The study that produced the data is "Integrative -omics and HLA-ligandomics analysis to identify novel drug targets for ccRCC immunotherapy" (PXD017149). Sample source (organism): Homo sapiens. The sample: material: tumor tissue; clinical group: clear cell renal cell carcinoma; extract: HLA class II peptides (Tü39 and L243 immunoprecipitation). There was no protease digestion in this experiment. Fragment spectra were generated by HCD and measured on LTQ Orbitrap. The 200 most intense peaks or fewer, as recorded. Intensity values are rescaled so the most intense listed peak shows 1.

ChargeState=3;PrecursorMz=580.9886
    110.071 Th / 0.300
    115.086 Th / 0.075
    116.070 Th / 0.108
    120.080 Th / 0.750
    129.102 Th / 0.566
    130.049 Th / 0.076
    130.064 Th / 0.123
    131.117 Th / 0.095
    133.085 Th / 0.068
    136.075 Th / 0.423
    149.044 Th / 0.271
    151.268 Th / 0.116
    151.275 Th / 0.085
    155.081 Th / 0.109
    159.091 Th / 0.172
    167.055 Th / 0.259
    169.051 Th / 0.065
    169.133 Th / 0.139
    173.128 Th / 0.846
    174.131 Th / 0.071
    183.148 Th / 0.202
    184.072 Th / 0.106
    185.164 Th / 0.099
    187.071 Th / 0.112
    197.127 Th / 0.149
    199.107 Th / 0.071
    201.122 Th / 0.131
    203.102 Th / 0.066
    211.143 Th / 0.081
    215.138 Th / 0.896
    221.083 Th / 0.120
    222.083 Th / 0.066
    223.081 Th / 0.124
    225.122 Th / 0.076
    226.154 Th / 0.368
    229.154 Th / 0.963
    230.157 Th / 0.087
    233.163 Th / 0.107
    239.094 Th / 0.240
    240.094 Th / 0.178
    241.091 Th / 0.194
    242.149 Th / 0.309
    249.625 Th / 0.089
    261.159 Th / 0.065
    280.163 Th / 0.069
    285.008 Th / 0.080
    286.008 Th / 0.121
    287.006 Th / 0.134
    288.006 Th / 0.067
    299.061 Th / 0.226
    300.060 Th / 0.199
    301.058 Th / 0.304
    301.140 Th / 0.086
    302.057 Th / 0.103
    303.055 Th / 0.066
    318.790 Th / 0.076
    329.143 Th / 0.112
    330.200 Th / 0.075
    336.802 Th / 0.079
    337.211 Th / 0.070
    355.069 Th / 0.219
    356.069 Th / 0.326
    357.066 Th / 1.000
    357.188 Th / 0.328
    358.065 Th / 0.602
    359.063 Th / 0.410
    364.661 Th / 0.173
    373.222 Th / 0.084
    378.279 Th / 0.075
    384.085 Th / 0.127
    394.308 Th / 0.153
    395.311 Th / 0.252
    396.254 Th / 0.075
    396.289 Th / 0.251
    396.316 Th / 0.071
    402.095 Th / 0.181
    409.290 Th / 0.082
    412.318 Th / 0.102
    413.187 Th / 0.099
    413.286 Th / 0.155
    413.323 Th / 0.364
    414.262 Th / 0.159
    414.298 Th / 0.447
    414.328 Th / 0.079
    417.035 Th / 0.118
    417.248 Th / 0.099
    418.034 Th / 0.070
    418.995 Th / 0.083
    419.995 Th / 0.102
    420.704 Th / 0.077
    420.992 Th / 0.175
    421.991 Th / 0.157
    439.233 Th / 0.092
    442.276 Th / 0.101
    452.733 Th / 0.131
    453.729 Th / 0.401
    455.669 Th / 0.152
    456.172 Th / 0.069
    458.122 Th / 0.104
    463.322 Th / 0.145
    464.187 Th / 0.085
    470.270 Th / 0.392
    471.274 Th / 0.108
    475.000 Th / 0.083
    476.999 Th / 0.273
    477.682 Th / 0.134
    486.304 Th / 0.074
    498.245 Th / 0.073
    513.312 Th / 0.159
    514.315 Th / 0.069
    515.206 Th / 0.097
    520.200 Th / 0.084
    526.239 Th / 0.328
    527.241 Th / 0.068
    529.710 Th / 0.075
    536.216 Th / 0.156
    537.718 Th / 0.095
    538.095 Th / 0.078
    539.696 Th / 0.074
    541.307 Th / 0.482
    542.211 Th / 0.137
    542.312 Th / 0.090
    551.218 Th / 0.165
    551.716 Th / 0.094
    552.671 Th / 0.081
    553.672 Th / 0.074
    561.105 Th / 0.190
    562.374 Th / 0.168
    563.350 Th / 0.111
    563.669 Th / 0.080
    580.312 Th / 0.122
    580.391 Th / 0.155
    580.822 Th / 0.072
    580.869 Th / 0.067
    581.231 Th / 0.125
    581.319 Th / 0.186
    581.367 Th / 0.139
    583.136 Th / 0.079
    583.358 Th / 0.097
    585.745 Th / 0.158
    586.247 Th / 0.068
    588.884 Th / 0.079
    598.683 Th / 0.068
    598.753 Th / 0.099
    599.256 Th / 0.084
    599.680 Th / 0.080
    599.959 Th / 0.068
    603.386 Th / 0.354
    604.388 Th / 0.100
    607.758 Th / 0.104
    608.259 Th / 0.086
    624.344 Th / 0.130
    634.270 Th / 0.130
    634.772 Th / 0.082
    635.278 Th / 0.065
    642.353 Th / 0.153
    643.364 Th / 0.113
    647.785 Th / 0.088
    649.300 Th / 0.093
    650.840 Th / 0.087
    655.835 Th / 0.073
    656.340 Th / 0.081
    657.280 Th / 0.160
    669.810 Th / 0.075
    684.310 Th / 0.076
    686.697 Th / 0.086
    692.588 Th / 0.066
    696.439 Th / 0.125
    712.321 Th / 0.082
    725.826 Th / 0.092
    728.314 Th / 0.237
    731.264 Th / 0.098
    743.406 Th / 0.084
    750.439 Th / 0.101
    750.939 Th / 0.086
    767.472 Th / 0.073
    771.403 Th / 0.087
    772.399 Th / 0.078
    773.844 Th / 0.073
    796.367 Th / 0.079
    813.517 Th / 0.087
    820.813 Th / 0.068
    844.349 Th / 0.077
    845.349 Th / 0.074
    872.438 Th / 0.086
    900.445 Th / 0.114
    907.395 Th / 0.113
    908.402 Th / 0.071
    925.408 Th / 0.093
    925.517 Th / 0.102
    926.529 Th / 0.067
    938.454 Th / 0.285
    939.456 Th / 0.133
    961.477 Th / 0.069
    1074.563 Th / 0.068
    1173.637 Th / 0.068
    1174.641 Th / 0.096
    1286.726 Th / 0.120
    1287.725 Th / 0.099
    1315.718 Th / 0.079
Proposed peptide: PGFSHMAPLPKFLVSL
How sure: 90%
Modifications: none
Molecular formula: C84H129N19O19S
Calculated mass: 1739.9433 Da
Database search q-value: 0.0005
Source protein: Apolipoprotein F (APOF, Q13790)
Observed mass: 1739.944 Da
Order not shown by the fragments: P1-G2, F3-H5, P10-F12, L13-L16
Fragment ions: [(155.081, "b2"), (526.239, "b5"), (657.280, "b6"), (329.143, "b6++"), (728.314, "b7"), (364.661, "b7++"), (413.187, "b8++"), (938.454, "b9"), (655.835, "b12++"), (201.122, "y2-H2O"), (498.245, "a5"), (110.071, "immonium H"), (120.080, "immonium F"), (527.241, "b5 iso1"), (656.340, "b12++ iso1"), (939.456, "b9 iso1")]